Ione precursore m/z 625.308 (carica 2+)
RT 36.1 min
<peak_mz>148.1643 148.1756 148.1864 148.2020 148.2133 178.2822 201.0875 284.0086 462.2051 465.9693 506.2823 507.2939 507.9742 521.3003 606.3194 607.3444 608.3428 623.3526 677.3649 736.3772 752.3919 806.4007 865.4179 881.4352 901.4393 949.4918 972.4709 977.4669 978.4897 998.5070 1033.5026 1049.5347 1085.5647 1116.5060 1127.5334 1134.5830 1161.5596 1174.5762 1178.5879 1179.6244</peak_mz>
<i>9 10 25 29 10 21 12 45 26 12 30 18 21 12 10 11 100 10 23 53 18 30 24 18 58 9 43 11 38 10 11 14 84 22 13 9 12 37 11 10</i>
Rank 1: EAAPEETRALY, almost certain, 99%
Modifications: none; Molecular formula: C54H84N14O20; Monoisotopic mass: 1248.5986 Da; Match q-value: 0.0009; From protein: ATP-dependent DNA helicase Q4 (RECQL4, O94761); Neutral mass: 1248.601 Da; Order not shown by the fragments: E1-A2
Peak assignments: 201.0875 b2 | 506.2823 z4 | 507.2939 z4+H | 606.3194 y5-NH3 | 607.3444 z5 | 608.3428 z5+H | 623.3526 y5 | 736.3772 z6 | 752.3919 y6 | 865.4179 z7 | 881.4352 y7 | 901.4393 c8 | 972.4709 c9 | 978.4897 y8 | 1033.5026 z9 | 1049.5347 y9 | 1085.5647 c10

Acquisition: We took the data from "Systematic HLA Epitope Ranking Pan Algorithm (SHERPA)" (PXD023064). The sample analysed here came from Homo sapiens. A protease was not used on the sample before the peptides were measured. Instrument = Orbitrap Fusion Lumos; fragmentation = EThcD.